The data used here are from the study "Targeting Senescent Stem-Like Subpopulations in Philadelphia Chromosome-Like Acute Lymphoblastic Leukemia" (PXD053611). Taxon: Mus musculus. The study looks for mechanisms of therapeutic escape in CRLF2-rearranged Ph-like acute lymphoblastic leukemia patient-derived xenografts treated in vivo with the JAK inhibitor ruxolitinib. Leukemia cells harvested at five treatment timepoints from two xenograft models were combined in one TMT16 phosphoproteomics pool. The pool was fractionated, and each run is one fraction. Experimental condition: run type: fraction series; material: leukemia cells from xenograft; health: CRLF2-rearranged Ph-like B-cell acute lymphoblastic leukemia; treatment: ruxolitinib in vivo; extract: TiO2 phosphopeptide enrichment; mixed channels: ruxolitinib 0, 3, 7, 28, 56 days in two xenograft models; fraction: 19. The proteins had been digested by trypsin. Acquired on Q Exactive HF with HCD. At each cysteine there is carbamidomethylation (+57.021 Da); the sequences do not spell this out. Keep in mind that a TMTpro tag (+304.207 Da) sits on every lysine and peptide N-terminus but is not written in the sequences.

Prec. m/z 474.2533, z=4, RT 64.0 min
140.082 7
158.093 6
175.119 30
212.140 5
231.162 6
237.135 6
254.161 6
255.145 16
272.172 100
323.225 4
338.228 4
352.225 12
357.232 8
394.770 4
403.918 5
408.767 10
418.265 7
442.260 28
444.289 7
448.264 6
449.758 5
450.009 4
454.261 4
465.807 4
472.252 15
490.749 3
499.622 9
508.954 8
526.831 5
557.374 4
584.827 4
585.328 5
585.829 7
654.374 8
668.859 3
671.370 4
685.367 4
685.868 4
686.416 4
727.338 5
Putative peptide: RLELPRAS[+79.9663]DAEPR, 99%
Formula: C71[13C]7H134N23[15N]2O27P | Calculated mass: 1892.9794 Da | Error: +2.5 ppm | Residues whose order the peaks leave open: L2-E3, P5-R6, A7-D9, A10-E11
Annotated peaks:
ion	m/z
y1-NH3	158.093
y1	175.119
b1^2	231.162
y2-H2O	254.161
y2-NH3	255.145
y2	272.172
b3^2	352.225
b6^3	357.232
b4^2	408.767
precursor-H3PO4^4	449.758
precursor-H3PO4^4 isotope	450.009
y4	472.252
y9-H3PO4^2	490.749
b6-NH3^2	526.831
b2-NH3	557.374
b3-NH3	686.416
y7-H3PO4	727.338